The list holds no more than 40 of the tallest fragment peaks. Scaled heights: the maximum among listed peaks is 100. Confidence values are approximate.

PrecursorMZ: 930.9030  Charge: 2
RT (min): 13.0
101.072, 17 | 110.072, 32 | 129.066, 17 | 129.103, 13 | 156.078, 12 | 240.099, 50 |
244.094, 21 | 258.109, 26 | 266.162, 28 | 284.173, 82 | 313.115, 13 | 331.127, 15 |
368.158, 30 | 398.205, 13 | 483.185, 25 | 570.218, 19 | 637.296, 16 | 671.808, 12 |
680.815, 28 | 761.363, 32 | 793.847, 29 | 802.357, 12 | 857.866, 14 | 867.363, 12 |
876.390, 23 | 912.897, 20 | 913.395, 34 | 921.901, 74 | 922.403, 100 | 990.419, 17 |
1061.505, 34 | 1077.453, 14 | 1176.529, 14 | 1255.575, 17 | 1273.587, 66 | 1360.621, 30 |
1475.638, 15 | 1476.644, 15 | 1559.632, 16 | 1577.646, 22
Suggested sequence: EQQDSPDGKDSFQDHK
How sure: 99%
PTMs: none
Elemental formula: C76H113N23O32
Intensity explained: 88%
Cleavages seen: 10 of 15
Neutral mass: 1859.791 Da
Order not shown by the fragments: E1-Q2, G8-K9, S11-D14
Matched peaks: 101.072: immonium Q, 110.072: immonium H, 129.103: y1-H2O, 240.099: b2-H2O, 244.094: internal QD, 258.109: b2, 266.162: y2-H2O, 284.173: y2, 313.115: internal QDS-H2O, 331.127: internal QDS, 368.158: b3-H2O, 398.205: internal PDGK, 483.185: b4-H2O, 570.218: b5-H2O, 637.296: y11++, 671.808: y12-H2O++, 680.815: y12++, 761.363: y6, 793.847: y14-NH3++, 802.357: y14++, 857.866: b15++, 876.390: y7, 921.901: prec-H2O++, 922.403: prec-NH3++, 1061.505: y9, 1176.529: y10, 1255.575: y11-H2O, 1273.587: y11, 1360.621: y12, 1475.638: y13, 1476.644: y13 isotope, 1559.632: b14-H2O, 1577.646: b14

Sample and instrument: Proteolytic enzyme: trypsin. The instrument used was Q Exactive HF-X.